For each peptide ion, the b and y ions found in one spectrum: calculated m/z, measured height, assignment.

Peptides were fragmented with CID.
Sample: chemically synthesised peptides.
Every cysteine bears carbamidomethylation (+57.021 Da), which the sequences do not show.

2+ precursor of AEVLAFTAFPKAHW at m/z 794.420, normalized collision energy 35
300.155 12 b3
342.156 8 y2
413.193 11 y3
484.277 13 b5
541.288 4 y4
552.785 6 y9++
588.327 14 b11++
623.845 3 b12++
631.345 15 b6
638.341 83 y5
644.846 17 y11++
692.375 79 b13++
694.380 30 y12++
732.393 14 b7
758.901 11 y13++
785.409 100 y6
803.430 10 b8
856.446 47 y7
950.498 17 b9
957.494 61 y8
1047.551 2 b10
1104.562 64 y9
1175.600 33 y10
1246.683 20 b12
1288.684 6 y11
1383.742 7 b13
1387.752 2 y12

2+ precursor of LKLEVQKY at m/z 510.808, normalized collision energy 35
182.081 57 y1
242.186 27 b2
242.660 5 b4++
310.176 14 y2
355.270 12 b3
356.224 7 b6++
420.271 49 b7++
438.235 7 y3
454.266 26 y7++
484.313 10 b4
537.303 17 y4
583.381 13 b5
666.346 22 y5
711.440 26 b6
779.430 100 y6
839.535 66 b7
907.525 2 y7

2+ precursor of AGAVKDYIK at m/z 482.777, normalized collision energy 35
147.113 21 y1
200.103 27 b3
214.137 2 b5++
260.197 7 y2
271.650 3 b6++
299.171 19 b4
333.695 6 y5++
353.182 9 b7++
383.229 22 y6++
409.724 19 b8++
418.747 100 y7++
423.260 96 y3
427.266 15 b5
447.258 82 y8++
538.287 39 y4
542.293 72 b6
666.382 78 y5
705.357 28 b7
765.451 27 y6
818.441 94 b8
836.488 16 y7
893.509 4 y8

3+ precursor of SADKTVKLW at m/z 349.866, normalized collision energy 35
159.076 15 b2
205.097 11 y1
252.127 1 b5++
273.176 2 y4++
274.103 1 b3
318.181 2 y2
323.700 4 y5++
387.747 5 y6++
402.198 4 b4
422.250 7 b8++
445.261 100 y7++
446.276 13 y3
480.779 19 y8++
503.246 2 b5
545.345 5 y4
646.392 2 y5

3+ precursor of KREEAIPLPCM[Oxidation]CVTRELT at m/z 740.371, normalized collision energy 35
364.208 4 b6++
412.735 14 b7++
414.246 2 b3
469.277 41 b8++
513.241 2 y8++
517.803 4 b9++
518.293 9 y4
543.289 4 b4
593.257 5 y9++
597.819 5 b10++
614.326 11 b5
619.341 14 y5
641.783 87 y10++
671.336 20 b11++
698.325 7 y11++
718.409 12 y6
727.410 55 b6
746.852 4 y12++
751.352 4 b12++
800.886 16 b13++
803.393 4 y13++
824.462 16 b7
838.912 2 y14++
851.410 14 b14++
878.440 11 y7
903.433 5 y15++
929.460 21 b15++
937.547 93 b8
967.955 2 y16++
993.982 100 b16++
1025.475 12 y8
1046.005 7 y17++
1050.524 30 b17++
1185.506 4 y9
1282.559 29 y10

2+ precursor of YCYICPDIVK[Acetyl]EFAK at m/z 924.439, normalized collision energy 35
324.101 12 b2
365.218 2 y3
487.165 23 b3
494.261 3 y4
600.249 13 b4
624.818 5 y10++
664.366 8 y5
760.279 17 b5
762.892 5 y12++
763.435 12 y6
842.907 3 y13++
876.519 3 y7
972.359 1 b7
991.546 2 y8
1085.443 5 b8
1088.599 100 y9
1184.511 6 b9
1248.629 98 y10
1354.617 4 b10
1361.713 24 y11
1483.660 3 b11
1524.777 24 y12
1630.728 2 b12
1701.765 2 b13

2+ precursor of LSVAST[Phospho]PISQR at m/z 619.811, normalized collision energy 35
175.119 2 y1
201.123 4 b2
300.192 4 b3
300.677 5 y5++
303.178 15 y2
371.229 24 b4
390.210 41 y3
391.184 10 y6++
434.700 2 y7++
458.261 9 b5
470.218 24 y8++
503.294 10 y4
519.753 83 y9++
563.269 41 y10++
600.346 100 y5
639.275 7 b6
736.328 1 b7
781.360 24 y6
849.412 17 b8
868.392 85 y7
936.444 3 b9
939.430 63 y8
1038.498 8 y9
1064.502 8 b10
1125.530 3 y10

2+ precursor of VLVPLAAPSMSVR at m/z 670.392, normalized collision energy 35
213.160 4 b2
312.228 6 b3
514.781 100 y10++
522.365 1 b5
564.316 15 y11++
593.402 6 b6
676.345 8 y6
747.382 8 y7
818.419 6 y8
1028.556 37 y10
1127.624 1 y11